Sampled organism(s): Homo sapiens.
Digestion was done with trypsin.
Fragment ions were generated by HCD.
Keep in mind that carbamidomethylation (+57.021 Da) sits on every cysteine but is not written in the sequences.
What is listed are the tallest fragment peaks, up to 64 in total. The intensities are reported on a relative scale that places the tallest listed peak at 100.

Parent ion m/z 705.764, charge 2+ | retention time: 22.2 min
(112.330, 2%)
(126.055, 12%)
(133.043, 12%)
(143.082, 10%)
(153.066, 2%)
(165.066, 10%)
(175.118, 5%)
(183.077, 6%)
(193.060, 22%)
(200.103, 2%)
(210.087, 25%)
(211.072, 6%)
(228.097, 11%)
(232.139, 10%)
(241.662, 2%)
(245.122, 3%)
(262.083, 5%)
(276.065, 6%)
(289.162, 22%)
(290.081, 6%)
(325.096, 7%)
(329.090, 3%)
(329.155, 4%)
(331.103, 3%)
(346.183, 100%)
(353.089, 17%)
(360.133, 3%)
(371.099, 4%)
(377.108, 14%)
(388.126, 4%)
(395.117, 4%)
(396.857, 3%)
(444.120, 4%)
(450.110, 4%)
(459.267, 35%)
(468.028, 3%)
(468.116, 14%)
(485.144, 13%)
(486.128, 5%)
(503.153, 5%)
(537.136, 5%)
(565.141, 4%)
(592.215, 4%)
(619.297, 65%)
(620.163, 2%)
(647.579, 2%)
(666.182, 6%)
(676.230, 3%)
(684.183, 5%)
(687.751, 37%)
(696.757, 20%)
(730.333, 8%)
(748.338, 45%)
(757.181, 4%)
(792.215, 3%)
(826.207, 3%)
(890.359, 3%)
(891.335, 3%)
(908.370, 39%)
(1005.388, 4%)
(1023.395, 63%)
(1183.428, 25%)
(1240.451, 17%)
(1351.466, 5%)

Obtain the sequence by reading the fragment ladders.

Charge 2+ and m/z 705.764 put the neutral mass of the precursor at 1409.513 Da.

With water plus a proton (19.018) as the starting point, the y ladder from the C-terminus reads:
y1 175.118: +156.100 = R
y2 232.139: +57.021 = G
y3 289.162: +57.023 = G
y4 346.183: +57.021 = G
y5 459.267: +113.084 = L/I
y6 619.297: +160.030 = C(+57.02)
y7 748.338: +129.041 = E
y8 908.370: +160.032 = C(+57.02)
y9 1023.395: +115.025 = D
y10 1183.428: +160.033 = C(+57.02)
y11 1240.451: +57.023 = G
MH+ - last y ion: 170.07 = Q with the terminal +42.01

b series (read from the N-terminus; start 1.007, a proton):
b ion 228.097: +227.090 = residues left unassigned
b ion 388.126: +160.029 = C(+57.02)
b ion 503.153: +115.027 = D

The peptide comes out as [Acetyl]-QGCDCECLGGGR, calculated mass 1409.512 Da. The steps do not tell L from I, so the letters chosen there are not shown by the ladders.

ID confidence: 0.99
Marked peaks: 133.04 immonium C(cam) | 143.08 a(1) | 175.12 y(1) | 200.10 a(2) | 210.09 b(2)-H2O | 211.07 b(2)-NH3 | 228.10 b(2) | 232.14 y(2) | 262.08 internal-CE-CO | 276.07 internal-CD | 289.16 y(3) | 290.08 internal-CE | 329.16 y(4)-NH3 | 346.18 y(4) | 360.13 a(3) | 371.10 b(3)-NH3 | 388.13 b(3) | 450.11 internal-CEC | 459.27 y(5) | 485.14 b(4)-H2O | 486.13 b(4)-NH3 | 503.15 b(4) | 592.22 y(10)++ | 619.30 y(6) | 696.76 p-H2O++ | 730.33 y(7)-H2O | 748.34 y(7) | 890.36 y(8)-H2O | 891.34 y(8)-NH3 | 908.37 y(8) | 1005.39 y(9)-H2O | 1023.40 y(9) | 1183.43 y(10) | 1240.45 y(11)